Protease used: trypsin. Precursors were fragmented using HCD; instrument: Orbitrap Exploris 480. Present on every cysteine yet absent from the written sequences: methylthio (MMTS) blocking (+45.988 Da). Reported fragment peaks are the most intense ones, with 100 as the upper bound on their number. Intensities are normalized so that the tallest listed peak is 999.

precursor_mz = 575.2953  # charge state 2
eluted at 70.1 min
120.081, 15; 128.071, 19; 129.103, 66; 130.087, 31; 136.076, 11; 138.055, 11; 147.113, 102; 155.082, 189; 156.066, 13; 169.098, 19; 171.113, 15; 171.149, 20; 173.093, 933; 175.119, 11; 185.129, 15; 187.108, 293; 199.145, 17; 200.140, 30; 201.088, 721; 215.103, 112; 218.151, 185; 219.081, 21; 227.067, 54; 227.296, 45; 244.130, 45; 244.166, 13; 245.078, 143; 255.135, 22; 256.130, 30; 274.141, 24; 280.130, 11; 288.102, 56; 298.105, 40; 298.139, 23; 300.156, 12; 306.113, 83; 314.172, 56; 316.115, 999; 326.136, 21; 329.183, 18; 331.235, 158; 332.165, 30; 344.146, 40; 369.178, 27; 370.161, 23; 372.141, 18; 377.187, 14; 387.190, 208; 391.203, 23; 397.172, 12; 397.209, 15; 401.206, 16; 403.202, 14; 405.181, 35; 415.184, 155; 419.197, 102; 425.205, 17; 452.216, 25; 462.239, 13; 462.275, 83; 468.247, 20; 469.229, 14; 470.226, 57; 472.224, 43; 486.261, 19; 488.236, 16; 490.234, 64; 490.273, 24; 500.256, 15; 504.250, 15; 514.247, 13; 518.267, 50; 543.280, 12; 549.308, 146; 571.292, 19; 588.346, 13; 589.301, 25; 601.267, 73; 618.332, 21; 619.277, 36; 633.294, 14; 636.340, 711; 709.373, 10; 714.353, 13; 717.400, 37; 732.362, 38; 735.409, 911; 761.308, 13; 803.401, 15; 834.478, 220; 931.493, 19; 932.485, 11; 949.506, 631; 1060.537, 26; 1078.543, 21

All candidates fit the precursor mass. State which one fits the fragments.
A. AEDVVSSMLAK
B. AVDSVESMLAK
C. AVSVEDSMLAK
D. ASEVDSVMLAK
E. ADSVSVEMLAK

AEDVVSSMLAK, choice A. b and y ions with a match: 14 for A, 8 for B, 9 for C, 6 for D and 5 for E.

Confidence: very high, 99%
Assigned peaks: y1-H2O at 129.103 | y1-NH3 at 130.087 | y1 at 147.113 | internal-VS-H2O at 169.098 | internal-VV-CO at 171.149 | a2 at 173.093 | internal-LA at 185.129 | internal-VS at 187.108 | internal-VV at 199.145 | y2-H2O at 200.140 | b2 at 201.088 | internal-DV at 215.103 | y2 at 218.151 | internal-SM at 219.081 | internal-ED-H2O at 227.067 | internal-ED at 245.078 | internal-VSS-H2O at 256.130 | internal-VSS at 274.141 | internal-SSM-H2O at 288.102 | b3-H2O at 298.105 | internal-SSM at 306.113 | internal-DVV at 314.172 | b3 at 316.115 | internal-EDV-H2O at 326.136 | y3 at 331.235 | internal-SML at 332.165 | internal-EDV at 344.146 | a4 at 387.190 | b4-H2O at 397.172 | internal-DVVS at 401.206 | internal-SMLA at 403.202 | internal-VSSM at 405.181 | b4 at 415.184 | internal-SSML at 419.197 | y4 at 462.275 | a5 at 486.261 | b5 at 514.247 | y5 at 549.308 | y6-H2O at 618.332 | y6 at 636.340 | y7-H2O at 717.400 | y7 at 735.409 | y8 at 834.478 | y9-H2O at 931.493 | y9-NH3 at 932.485 | y9 at 949.506 | y10-H2O at 1060.537 | y10 at 1078.543